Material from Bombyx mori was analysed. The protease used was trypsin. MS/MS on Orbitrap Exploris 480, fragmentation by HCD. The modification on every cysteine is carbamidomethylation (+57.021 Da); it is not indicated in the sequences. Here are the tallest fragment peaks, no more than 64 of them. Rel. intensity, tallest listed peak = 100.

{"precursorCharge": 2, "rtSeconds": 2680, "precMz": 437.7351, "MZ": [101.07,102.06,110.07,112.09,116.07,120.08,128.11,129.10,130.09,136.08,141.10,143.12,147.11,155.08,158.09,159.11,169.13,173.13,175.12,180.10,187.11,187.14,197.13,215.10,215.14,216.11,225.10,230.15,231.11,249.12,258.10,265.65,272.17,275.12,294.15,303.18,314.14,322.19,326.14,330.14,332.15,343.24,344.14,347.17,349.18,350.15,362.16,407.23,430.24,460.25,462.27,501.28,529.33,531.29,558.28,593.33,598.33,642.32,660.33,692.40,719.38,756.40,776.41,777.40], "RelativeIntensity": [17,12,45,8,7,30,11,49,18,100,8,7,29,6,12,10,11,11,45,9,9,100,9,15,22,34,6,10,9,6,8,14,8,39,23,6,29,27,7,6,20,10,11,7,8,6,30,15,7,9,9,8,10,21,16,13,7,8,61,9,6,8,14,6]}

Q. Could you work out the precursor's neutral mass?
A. Evaluating 2 × (m/z − 1.00728) gives 873.456 Da.

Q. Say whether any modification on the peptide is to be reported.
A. No modification to report.

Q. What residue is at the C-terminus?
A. Arginine, R.

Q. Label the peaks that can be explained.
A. y1 +R 175.12, y3 +GD 347.17, y4 +L 460.25, y5 +A 531.29, y6 +E 660.33, b2 +TI 215.14, y1-NH3 158.09, y3-NH3 330.14, y6-H2O 642.32, b2-H2O 197.13, a2 187.14, imm. E 102.06, imm. R-NH3 112.09

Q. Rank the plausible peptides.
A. TIEALGDR [0.99]
Probable co-eluting peptide: HHSPVYSVIM(+15.99)K/3 at m/z 438.56, with y1 147.11, b2 275.12, y2 294.15, b3 362.16, y3 407.23, b5 558.28, y5 593.33, y6 756.40